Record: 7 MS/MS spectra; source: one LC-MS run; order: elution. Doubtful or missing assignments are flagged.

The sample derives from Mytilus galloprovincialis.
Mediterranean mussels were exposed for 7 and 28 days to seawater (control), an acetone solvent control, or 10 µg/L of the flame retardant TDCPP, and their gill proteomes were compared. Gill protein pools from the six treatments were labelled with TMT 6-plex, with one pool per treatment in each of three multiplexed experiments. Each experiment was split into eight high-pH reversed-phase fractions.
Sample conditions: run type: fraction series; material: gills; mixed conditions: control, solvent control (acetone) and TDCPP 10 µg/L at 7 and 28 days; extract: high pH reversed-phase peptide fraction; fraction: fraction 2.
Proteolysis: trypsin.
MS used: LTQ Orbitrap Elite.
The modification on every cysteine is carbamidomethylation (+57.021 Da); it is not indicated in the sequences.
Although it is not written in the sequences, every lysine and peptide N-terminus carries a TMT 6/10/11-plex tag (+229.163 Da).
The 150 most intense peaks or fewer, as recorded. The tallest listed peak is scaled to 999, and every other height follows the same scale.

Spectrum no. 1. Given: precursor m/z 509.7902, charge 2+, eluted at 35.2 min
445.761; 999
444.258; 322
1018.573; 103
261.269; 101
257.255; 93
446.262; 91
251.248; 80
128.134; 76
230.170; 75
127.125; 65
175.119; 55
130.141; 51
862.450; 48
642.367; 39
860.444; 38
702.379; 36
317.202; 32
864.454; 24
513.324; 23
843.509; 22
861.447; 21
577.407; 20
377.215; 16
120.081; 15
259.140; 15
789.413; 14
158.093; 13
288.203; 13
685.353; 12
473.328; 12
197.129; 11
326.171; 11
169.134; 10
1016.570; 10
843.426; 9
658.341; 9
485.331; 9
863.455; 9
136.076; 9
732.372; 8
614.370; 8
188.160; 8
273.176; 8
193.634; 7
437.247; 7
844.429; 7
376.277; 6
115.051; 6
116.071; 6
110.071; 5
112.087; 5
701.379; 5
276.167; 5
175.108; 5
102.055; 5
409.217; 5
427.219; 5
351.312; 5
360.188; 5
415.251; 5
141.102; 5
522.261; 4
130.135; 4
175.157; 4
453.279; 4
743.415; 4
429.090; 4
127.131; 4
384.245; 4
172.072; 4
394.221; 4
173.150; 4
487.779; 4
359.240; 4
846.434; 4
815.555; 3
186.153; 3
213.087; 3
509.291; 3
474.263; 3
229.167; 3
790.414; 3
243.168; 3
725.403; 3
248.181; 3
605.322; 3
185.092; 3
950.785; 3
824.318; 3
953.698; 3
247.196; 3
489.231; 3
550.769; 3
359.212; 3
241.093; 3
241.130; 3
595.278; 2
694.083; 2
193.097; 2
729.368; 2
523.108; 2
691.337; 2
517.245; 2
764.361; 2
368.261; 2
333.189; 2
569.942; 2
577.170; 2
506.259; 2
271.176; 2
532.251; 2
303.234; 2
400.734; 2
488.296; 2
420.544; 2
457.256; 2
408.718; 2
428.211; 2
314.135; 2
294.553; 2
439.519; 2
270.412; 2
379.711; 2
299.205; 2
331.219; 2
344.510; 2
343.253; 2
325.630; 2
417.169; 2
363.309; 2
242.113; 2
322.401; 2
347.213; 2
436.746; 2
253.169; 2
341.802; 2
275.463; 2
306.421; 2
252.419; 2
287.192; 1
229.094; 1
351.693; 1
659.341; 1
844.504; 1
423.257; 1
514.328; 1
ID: SPVETTR [50%]; another sequence or form [50%]
Measured neutral mass: 1017.566 Da
Annotated peaks: 1018.573 -> precursor, 128.134 -> reporter, 230.170 -> intact tag, 127.125 -> reporter, 175.119 -> y1, 130.141 -> reporter, 642.367 -> b4, 702.379 -> y6, 317.202 -> b1, 513.324 -> b3, 377.215 -> y3, 259.140 -> y2-NH3, 158.093 -> y1-NH3, 685.353 -> y6-NH3, 485.331 -> a3, 614.370 -> a4, 112.087 -> imm(R-NH3), 276.167 -> y2, 102.055 -> imm(E), 360.188 -> y3-NH3, 130.135 -> reporter, 743.415 -> b5, 127.131 -> reporter, 725.403 -> b5-H2O, 605.322 -> y5, 489.231 -> y4-NH3, 506.259 -> y4, 351.693 -> y6^2+, 514.328 -> b3 isotope

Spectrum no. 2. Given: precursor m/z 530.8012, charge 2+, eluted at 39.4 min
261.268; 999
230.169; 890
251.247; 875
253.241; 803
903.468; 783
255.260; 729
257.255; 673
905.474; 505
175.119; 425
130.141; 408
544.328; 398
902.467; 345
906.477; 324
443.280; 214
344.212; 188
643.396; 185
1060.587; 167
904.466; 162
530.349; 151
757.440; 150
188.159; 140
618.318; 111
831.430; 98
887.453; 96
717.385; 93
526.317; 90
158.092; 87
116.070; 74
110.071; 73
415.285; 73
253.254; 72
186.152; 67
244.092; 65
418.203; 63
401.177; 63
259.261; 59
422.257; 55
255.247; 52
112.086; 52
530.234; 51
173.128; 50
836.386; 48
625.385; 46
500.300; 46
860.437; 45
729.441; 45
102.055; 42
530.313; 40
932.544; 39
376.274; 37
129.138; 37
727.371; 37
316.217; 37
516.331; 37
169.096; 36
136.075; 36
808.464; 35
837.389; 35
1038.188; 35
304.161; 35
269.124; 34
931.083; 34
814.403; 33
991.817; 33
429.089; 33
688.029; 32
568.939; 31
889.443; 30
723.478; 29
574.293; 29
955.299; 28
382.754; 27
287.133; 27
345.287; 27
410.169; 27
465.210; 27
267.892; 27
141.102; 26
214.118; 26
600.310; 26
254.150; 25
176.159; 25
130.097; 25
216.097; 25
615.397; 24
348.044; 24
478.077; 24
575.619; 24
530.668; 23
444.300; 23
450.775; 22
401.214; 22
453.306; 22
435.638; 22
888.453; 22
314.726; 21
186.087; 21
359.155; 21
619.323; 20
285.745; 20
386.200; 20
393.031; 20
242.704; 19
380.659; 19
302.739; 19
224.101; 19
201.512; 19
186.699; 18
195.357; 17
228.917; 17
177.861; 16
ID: NVTVNER [90%]
Mods: only the fixed ones
Monoisotopic mass: 1059.5876 Da
Cleavages seen: 6 of 6
Measured neutral mass: 1059.588 Da
Annotated peaks: 230.169 -> intact tag, 175.119 -> y1, 130.141 -> reporter, 544.328 -> b3, 443.280 -> b2, 344.212 -> b1, 643.396 -> b4, 1060.587 -> precursor, 757.440 -> b5, 618.318 -> y5, 717.385 -> y6, 526.317 -> b3-H2O, 158.092 -> y1-NH3, 415.285 -> a2, 418.203 -> y3, 401.177 -> y3-NH3, 112.086 -> imm(R-NH3), 625.385 -> b4-H2O, 729.441 -> a5, 102.055 -> imm(E), 129.138 -> reporter, 316.217 -> a1, 516.331 -> a3, 304.161 -> y2, 287.133 -> y2-NH3, 600.310 -> y5-H2O, 615.397 -> a4, 619.323 -> y5 isotope

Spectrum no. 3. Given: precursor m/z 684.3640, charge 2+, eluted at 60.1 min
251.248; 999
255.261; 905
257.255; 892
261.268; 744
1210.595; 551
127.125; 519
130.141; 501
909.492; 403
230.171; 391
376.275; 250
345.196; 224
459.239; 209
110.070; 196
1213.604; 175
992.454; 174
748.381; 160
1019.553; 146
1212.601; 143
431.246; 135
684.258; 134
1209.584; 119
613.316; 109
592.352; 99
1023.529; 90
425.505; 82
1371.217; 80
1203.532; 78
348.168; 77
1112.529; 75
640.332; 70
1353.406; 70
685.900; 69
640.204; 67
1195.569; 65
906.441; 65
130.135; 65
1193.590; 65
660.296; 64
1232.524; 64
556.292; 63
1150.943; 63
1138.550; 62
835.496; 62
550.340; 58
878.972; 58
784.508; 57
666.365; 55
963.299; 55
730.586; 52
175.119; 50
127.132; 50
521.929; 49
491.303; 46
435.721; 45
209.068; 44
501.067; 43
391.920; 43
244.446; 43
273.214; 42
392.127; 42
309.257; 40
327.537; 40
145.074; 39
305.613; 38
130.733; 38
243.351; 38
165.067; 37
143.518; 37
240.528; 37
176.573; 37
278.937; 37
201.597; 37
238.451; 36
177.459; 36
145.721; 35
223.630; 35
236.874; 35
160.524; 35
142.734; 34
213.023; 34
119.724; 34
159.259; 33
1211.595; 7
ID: DNPGYTDK [85%]; another sequence or form [15%]
Mods: only the fixed ones
Monoisotopic mass: 1366.7134 Da
Cleavages seen: 7 of 7
Measured neutral mass: 1366.713 Da
Annotated peaks: 127.125 -> reporter, 130.141 -> reporter, 909.492 -> y6, 230.171 -> intact tag, 376.275 -> y1, 345.196 -> b1, 459.239 -> b2, 992.454 -> b7, 431.246 -> a2, 613.316 -> b4, 592.352 -> y3, 1023.529 -> y7, 130.135 -> reporter, 556.292 -> b3, 127.132 -> reporter, 491.303 -> y2

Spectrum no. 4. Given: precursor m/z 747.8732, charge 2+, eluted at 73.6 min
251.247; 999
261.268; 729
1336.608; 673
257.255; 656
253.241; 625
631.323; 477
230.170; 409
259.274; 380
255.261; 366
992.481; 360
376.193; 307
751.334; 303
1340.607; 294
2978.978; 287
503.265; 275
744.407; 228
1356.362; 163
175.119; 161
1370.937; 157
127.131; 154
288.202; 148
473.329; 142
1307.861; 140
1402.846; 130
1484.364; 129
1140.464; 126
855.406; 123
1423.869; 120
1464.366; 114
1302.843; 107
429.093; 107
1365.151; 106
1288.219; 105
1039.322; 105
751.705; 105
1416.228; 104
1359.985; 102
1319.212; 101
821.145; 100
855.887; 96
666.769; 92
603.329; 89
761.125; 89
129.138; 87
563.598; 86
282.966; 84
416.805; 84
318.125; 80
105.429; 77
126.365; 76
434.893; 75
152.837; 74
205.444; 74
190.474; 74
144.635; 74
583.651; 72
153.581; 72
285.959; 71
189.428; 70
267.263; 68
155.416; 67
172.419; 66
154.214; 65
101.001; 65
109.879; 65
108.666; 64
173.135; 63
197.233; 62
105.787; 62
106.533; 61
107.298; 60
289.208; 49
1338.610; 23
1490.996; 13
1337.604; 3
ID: SADQIPYDSNR [75%]; another sequence or form [25%]
Measured neutral mass: 1493.732 Da
Annotated peaks: 631.323 -> b4, 230.170 -> intact tag, 992.481 -> y8, 376.193 -> y3, 751.334 -> y6, 503.265 -> b3, 744.407 -> b5, 175.119 -> y1, 127.131 -> reporter, 603.329 -> a4, 129.138 -> reporter

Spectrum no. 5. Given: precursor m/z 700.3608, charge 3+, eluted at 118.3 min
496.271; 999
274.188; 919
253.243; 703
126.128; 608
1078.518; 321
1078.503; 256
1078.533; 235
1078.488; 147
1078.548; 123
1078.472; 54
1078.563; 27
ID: EHPELSVGMTTEGIDVR [90%]
Mods: only the fixed ones
Monoisotopic mass: 2098.0568 Da
Cleavages seen: 4 of 16
Protein: Tetratricopeptide repeat protein 30 (MGAL_10B014337, A0A8B6CPP5)
Taxon: Mytilus galloprovincialis
Measured neutral mass: 2098.061 Da
Annotated peaks: 496.271 -> b2, 274.188 -> y2, 126.128 -> reporter, 1078.518 -> y10, 1078.563 -> b8

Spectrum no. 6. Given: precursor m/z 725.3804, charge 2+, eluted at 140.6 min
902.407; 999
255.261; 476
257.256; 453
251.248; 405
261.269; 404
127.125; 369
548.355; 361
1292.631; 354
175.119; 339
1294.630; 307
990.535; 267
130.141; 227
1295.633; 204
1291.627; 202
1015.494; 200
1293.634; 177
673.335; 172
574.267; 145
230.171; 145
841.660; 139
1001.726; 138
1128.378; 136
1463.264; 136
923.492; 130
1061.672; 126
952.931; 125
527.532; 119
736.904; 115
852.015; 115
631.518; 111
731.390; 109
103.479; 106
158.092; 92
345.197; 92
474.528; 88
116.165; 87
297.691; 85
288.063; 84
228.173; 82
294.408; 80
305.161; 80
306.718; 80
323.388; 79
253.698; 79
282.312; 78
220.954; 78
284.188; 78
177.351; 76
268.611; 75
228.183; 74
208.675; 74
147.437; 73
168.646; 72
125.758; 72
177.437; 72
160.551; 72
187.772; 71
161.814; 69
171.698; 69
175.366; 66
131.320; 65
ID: DDGGVNDLIFR [95%]
Mods: only the fixed ones
Monoisotopic mass: 1448.7462 Da
Cleavages seen: 7 of 10
Protein: Methyltransferase FkbM domain-containing protein (MGAL_10B003049, A0A8B6GH22)
Taxon: Mytilus galloprovincialis
Measured neutral mass: 1448.746 Da
Annotated peaks: 902.407 -> b7, 127.125 -> reporter, 548.355 -> y4, 175.119 -> y1, 990.535 -> y9, 130.141 -> reporter, 1015.494 -> b8, 673.335 -> b5, 574.267 -> b4, 230.171 -> intact tag, 158.092 -> y1-NH3, 345.197 -> b1, 305.161 -> y2-NH3

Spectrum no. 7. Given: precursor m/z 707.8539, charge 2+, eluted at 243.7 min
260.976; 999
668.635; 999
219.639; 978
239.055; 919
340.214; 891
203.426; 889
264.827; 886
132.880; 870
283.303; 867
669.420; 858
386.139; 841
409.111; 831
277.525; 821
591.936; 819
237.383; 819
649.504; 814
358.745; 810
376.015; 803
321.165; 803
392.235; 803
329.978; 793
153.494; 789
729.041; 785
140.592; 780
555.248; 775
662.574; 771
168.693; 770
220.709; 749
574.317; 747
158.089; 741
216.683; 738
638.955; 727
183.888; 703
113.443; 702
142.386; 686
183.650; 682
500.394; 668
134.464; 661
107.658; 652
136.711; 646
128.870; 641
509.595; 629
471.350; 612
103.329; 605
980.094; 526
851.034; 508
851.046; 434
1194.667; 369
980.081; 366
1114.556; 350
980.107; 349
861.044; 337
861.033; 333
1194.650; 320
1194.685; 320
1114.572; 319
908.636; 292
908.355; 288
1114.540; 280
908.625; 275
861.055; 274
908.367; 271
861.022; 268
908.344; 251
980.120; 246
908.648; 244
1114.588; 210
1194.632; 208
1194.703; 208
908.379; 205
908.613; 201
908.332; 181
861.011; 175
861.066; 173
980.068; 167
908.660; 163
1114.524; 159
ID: unknown
Measured neutral mass: 1413.693 Da